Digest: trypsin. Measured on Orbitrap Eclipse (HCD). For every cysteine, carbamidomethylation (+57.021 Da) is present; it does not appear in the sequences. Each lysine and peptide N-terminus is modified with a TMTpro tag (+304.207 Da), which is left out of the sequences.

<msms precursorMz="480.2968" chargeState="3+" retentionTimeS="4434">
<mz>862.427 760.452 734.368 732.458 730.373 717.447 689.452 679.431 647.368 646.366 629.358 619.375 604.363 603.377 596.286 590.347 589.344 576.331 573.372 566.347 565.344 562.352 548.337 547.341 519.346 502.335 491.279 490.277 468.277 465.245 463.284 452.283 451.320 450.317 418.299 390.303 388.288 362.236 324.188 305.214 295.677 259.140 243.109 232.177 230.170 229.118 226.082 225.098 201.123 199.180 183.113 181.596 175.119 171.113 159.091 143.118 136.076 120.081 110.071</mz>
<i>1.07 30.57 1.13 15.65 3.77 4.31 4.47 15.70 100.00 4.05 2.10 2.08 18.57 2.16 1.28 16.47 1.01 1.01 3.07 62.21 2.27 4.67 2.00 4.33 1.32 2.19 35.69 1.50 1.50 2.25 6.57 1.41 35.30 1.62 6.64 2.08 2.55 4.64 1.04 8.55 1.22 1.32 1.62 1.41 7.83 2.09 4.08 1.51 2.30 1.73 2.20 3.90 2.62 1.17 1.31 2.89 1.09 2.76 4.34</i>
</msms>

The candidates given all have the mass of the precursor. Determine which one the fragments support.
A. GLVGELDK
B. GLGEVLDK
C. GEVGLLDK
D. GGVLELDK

Option C: GEVGLLDK. b and y ions that find a matching peak: 5 for A, 5 for B, 8 for C and 5 for D.

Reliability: 0.99
Interpreted peaks:
647.37: b4
566.35: y2
491.28: b2
451.32: y1
760.45: b5
590.35: b3
679.43: y3
732.46: a5
305.21: whole tag
463.28: a2
562.35: a3
362.24: b1
143.12: GL-CO internal
201.12: EV-CO internal
629.36: b4-H2O
229.12: EV internal
619.38: a4
548.34: y2-H2O
171.11: GL internal